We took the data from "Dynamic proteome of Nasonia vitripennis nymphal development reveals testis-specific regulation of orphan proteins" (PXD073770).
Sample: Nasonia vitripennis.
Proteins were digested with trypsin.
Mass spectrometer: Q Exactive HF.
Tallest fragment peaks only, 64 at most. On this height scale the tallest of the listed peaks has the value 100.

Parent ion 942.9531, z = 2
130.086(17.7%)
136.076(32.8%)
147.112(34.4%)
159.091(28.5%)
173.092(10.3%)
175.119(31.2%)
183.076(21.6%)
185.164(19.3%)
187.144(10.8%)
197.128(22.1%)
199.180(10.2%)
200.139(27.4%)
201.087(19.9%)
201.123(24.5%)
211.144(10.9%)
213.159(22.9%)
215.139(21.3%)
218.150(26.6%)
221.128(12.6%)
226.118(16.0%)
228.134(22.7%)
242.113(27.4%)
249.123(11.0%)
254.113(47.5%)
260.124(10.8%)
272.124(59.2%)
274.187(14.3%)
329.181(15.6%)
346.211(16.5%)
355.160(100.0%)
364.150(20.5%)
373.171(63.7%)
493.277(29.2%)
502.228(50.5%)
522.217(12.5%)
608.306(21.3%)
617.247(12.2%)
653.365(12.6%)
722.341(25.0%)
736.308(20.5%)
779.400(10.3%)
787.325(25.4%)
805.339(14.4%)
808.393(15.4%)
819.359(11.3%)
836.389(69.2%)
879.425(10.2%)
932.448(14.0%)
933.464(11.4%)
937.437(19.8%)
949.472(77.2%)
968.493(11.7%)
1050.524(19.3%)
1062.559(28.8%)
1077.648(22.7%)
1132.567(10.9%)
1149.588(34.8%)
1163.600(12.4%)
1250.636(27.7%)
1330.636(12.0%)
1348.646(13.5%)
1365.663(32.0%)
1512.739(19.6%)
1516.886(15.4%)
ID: [Acetyl]-ASATFDTSLLNNDFQAK
Conf.: high
Lower-ranked matches: none in contention
Calculated monoisotopic mass: 1883.8901 Da; Bond coverage: 15 of 16; Measured neutral mass: 1883.892 Da; Stretches of unproven order: A1-S2
Ions assigned: 130.086 [y1-NH3+] | 147.112 [y1+] | 173.092 [a2+] | 183.076 [b2-H2O+] | 200.139 [y2-H2O+] | 201.087 [b2+] | 201.123 [y2-NH3+] | 218.150 [y2+] | 221.128 [int(TF-CO)] | 228.134 [int(LN)] | 242.113 [int(SAT-H2O)] | 249.123 [int(TF)] | 254.113 [b3-H2O+] | 260.124 [int(SAT)] | 272.124 [b3+] | 329.181 [y3-NH3+] | 346.211 [y3+] | 355.160 [b4-H2O+] | 364.150 [int(TFD)] | 373.171 [b4+] | 493.277 [y4+] | 502.228 [b5-H2O+] | 608.306 [y5+] | 722.341 [y6+] | 736.308 [b7+] | 805.339 [b8-H2O+] | 819.359 [y7-NH3+] | 836.389 [y7+] | 932.448 [y8-NH3+] | 949.472 [y8+] | 1062.559 [y9+] | 1132.567 [y10-NH3+] | 1149.588 [y10+] | 1250.636 [y11+] | 1348.646 [y12-NH3+] | 1365.663 [y12+] | 1512.739 [y13+]